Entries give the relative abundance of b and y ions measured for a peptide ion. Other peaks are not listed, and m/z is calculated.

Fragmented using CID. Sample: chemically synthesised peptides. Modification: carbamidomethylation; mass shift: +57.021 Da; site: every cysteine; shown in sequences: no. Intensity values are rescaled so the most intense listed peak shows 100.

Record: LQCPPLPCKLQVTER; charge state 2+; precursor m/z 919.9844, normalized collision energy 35
[304.162,1] (y2)
[402.181,6] (b3)
[405.209,4] (y3)
[437.261,1] (y7^2)
[499.233,1] (b4)
[504.278,3] (y4)
[517.277,1] (y8^2)
[565.803,6] (y9^2)
[596.286,2] (b5)
[604.320,1] (b10^2)
[622.345,2] (y10^2)
[632.336,4] (y5)
[670.871,7] (y11^2)
[709.370,12] (b6)
[719.398,100] (y12^2)
[745.420,5] (y6)
[768.407,1] (b13^2)
[799.413,48] (y13^2)
[806.423,1] (b7)
[863.442,2] (y14^2)
[873.515,3] (y7)
[966.454,1] (b8)
[1033.546,1] (y8)
[1094.549,1] (b9)
[1130.599,66] (y9)
[1207.633,1] (b10)
[1243.683,7] (y10)
[1335.691,1] (b11)
[1340.735,12] (y11)
[1434.760,2] (b12)
[1437.788,29] (y12)
[1535.807,1] (b13)
[1597.819,3] (y13)
[1664.850,2] (b14)

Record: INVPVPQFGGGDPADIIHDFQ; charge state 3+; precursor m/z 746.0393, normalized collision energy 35
[228.134,2] (b2)
[294.145,1] (y2)
[327.203,3] (b3)
[330.161,1] (y5^2)
[409.172,1] (y3)
[424.255,2] (b4)
[444.217,1] (y7^2)
[523.324,24] (b5)
[528.261,7] (y9^2)
[546.231,3] (y4)
[585.775,2] (y10^2)
[614.286,1] (y11^2)
[620.377,1] (b6)
[642.796,2] (y12^2)
[659.315,7] (y5)
[671.307,12] (y13^2)
[772.399,2] (y6)
[857.397,100] (y16^2)
[887.426,2] (y7)
[895.504,5] (b8)
[906.931,1] (y17^2)
[914.473,3] (b18^2)
[952.525,1] (b9)
[955.458,20] (y18^2)
[958.463,1] (y8)
[971.987,1] (b19^2)
[1004.992,1] (y19^2)
[1009.547,1] (b10)
[1045.521,23] (b20^2)
[1055.516,6] (y9)
[1066.568,1] (b11)
[1170.543,1] (y10)
[1181.595,4] (b12)
[1227.564,1] (y11)
[1284.585,1] (y12)
[1341.607,1] (y13)
[1349.685,1] (b14)
[1464.712,1] (b15)
[1488.675,1] (y14)
[1577.796,1] (b16)

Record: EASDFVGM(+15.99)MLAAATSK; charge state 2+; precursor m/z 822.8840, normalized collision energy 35
[234.145,1] (y2)
[288.119,1] (b3)
[335.193,11] (y3)
[396.718,1] (y8^2)
[403.146,2] (b4)
[406.230,13] (y4)
[470.236,1] (y9^2)
[477.267,18] (y5)
[548.280,21] (y11^2)
[548.304,21] (y6)
[550.214,7] (b5)
[621.815,7] (y12^2)
[649.283,16] (b6)
[661.388,12] (y7)
[679.328,2] (y13^2)
[706.304,2] (b7)
[722.844,9] (y14^2)
[758.363,2] (y15^2)
[792.428,13] (y8)
[853.340,3] (b8)
[939.464,9] (y9)
[984.380,4] (b9)
[996.485,100] (y10)
[1095.554,32] (y11)
[1097.464,8] (b10)
[1168.501,9] (b11)
[1239.538,11] (b12)
[1242.622,10] (y12)
[1310.576,10] (b13)
[1357.649,3] (y13)
[1411.623,4] (b14)
[1444.681,1] (y14)
[1498.655,1] (b15)

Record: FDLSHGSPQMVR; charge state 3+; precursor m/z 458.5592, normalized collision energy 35
[175.119,5] (y1)
[203.118,1] (y3^2)
[263.103,29] (b2)
[267.147,1] (y4^2)
[274.187,11] (y2)
[300.642,1] (b5^2)
[315.673,44] (y5^2)
[329.153,2] (b6^2)
[359.189,5] (y6^2)
[372.669,11] (b7^2)
[376.187,3] (b3)
[405.228,17] (y3)
[421.196,6] (b8^2)
[463.219,1] (b4)
[485.225,9] (b9^2)
[499.745,14] (y9^2)
[533.286,6] (y4)
[550.745,8] (b10^2)
[556.287,100] (y10^2)
[600.278,3] (b5)
[600.279,3] (b11^2)
[613.801,47] (y11^2)
[630.339,14] (y5)
[657.299,1] (b6)
[717.371,4] (y6)
[744.331,15] (b7)
[774.393,4] (y7)
[841.384,1] (b8)
[911.452,1] (y8)
[969.442,1] (b9)
[1100.483,1] (b10)

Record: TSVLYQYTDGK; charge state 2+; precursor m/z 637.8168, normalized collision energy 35
[189.087,1] (b2)
[204.134,5] (y2)
[288.155,17] (b3)
[292.140,1] (y5^2)
[319.161,26] (y3)
[356.169,2] (y6^2)
[401.239,19] (b4)
[420.209,15] (y4)
[437.701,2] (y7^2)
[494.243,2] (y8^2)
[543.777,32] (y9^2)
[564.303,13] (b5)
[583.272,28] (y5)
[587.293,2] (y10^2)
[692.361,7] (b6)
[711.331,41] (y6)
[855.425,7] (b7)
[874.394,100] (y7)
[956.472,14] (b8)
[987.478,55] (y8)
[1071.499,6] (b9)
[1086.547,17] (y9)
[1128.521,3] (b10)
[1173.579,1] (y10)

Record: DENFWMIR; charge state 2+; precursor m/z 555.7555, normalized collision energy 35
[175.119,14] (y1)
[245.077,26] (b2)
[288.203,24] (y2)
[303.165,1] (y4^2)
[359.120,17] (b3)
[376.699,1] (y5^2)
[419.243,53] (y3)
[433.721,11] (y6^2)
[506.188,53] (b4)
[605.323,100] (y4)
[692.267,24] (b5)
[752.391,37] (y5)
[823.308,16] (b6)
[866.434,70] (y6)
[936.392,21] (b7)
[995.477,1] (y7)